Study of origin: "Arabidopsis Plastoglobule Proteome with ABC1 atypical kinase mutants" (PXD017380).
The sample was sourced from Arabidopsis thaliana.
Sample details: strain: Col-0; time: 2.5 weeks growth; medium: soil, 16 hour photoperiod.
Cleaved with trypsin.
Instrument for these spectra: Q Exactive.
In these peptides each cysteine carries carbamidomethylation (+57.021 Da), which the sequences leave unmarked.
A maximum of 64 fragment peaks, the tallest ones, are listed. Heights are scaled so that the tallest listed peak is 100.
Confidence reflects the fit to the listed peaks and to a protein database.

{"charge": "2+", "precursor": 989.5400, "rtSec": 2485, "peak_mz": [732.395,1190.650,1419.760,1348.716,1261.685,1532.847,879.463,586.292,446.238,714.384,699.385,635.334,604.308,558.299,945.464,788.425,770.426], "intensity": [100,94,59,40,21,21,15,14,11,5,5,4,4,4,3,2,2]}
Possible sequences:
  LGQFIASAPTLFPPEYVK | 90%
Monoisotopic mass: 1977.0612 Da
Error: +2.2 ppm
Backbone bonds with an ion: 8 of 17
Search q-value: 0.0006
Neutral mass: 1977.065 Da
Order not fixed by the main ion series: L1-F4, P9-L11, P14-K18
Ions assigned: b4 = 446.24, int(PPEYV) = 586.29, y5 = 635.33, b7-H2O = 699.39, y6-H2O = 714.38, y6 = 732.40, b8-H2O = 770.43, b8 = 788.43, y7 = 879.46, y10 = 1190.65, y11 = 1261.69, y12 = 1348.72, y13 = 1419.76, y14 = 1532.85